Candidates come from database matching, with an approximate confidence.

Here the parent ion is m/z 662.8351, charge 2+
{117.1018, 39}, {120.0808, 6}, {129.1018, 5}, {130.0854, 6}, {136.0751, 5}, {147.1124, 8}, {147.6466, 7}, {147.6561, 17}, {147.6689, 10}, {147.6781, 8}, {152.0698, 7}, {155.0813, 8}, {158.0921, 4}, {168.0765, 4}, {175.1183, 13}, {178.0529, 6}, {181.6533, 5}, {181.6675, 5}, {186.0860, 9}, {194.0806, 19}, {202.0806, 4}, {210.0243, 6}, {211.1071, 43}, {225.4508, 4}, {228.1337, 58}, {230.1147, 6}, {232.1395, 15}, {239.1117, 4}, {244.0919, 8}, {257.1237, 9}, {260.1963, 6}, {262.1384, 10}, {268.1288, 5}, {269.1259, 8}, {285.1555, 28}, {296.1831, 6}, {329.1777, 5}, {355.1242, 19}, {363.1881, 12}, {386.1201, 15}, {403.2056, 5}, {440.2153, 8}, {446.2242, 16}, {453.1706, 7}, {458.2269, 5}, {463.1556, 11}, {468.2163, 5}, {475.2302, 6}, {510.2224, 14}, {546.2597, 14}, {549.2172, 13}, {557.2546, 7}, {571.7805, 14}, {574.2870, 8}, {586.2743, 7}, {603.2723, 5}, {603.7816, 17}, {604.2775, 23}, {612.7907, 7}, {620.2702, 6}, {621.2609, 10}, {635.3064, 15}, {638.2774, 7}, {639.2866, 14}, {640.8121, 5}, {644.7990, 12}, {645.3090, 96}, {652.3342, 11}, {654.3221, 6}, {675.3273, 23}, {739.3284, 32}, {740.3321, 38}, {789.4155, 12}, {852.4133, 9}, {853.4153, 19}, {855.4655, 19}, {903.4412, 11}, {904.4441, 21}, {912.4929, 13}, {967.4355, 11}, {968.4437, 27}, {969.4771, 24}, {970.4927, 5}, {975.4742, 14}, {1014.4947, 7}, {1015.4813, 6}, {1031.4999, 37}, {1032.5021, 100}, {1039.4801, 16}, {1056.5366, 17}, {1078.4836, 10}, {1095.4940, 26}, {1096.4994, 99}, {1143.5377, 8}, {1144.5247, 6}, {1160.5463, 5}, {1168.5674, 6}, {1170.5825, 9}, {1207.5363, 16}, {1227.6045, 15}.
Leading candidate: PGNSGGPIVAQDGR, very likely
Modified residues: none
Error: +1.9 ppm
Source protein: Serine protease (Rv1043c, P96358)
Location: 276-289
Annotation: b2 at 155.0813 | y1-NH3 at 158.0921 | y1 at 175.1183 | y2 at 232.1395 | b3 at 269.1259 | b6-NH3 at 453.1706 | y4 at 475.2302 | y5 at 546.2597 | precursor-NH3++ at 654.3221 | y8 at 855.4655 | y9 at 912.4929 | y11 at 1056.5366 | y12 at 1170.5825 | y13 at 1227.6045

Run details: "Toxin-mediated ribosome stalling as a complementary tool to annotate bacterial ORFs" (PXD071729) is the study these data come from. Sample origin: Mycobacterium tuberculosis H37Rv. Proteins were subjected to digestion with trypsin. The mass spectrometer was Orbitrap Eclipse.